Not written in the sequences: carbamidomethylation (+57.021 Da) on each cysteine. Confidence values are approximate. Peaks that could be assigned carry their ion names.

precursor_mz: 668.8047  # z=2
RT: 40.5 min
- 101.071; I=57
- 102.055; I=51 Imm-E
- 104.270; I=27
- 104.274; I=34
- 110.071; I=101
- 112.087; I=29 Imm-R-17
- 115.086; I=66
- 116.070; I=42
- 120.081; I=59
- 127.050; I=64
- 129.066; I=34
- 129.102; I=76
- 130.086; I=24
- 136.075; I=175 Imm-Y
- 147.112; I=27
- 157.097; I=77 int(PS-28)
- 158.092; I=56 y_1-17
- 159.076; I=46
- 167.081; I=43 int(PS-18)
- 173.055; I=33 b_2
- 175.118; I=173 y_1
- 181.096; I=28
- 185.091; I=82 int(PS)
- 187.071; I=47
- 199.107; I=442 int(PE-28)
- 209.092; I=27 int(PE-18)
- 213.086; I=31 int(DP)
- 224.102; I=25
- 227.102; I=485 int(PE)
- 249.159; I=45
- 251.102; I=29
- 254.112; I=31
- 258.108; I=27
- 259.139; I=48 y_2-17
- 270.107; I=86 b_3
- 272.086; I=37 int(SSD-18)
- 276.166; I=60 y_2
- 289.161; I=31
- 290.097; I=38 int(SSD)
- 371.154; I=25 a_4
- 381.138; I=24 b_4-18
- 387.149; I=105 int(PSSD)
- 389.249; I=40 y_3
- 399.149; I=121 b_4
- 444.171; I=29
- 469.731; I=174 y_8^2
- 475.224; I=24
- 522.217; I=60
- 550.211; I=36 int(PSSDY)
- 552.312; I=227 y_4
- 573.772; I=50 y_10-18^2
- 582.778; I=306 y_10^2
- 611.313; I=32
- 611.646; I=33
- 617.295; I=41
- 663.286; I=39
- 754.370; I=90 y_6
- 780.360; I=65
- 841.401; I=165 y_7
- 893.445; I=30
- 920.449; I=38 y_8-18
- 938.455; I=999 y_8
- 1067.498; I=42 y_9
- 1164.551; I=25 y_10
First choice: GDPEPSSDYITR (prob. 0.99)
PTMs: none | Chemical formula: C56H85N15O23 | Theoretical neutral mass: 1335.5943 Da | Precursor mass error: +0.4 ppm | Intensity explained: 78% | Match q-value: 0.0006 | Protein: Glutathione S-transferase omega (Bm17385, A0A0H5SC56) | Protein positions: 34-45 | Protein's organism: Brugia malayi | Measured neutral mass: 1335.595 Da | Termini: one end was not made by the enzyme | Residues the ladder does not order: G1-D2, S7-D8

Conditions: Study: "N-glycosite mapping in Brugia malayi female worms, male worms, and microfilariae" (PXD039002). Source organism: Brugia malayi. The sample: material: microfilariae; time: microfilariae; treatment: PNGase F deglycosylation in 18O water; extract: total tryptic peptides (no enrichment). The protease used was trypsin. Spectra from Q Exactive, fragmentation method HCD.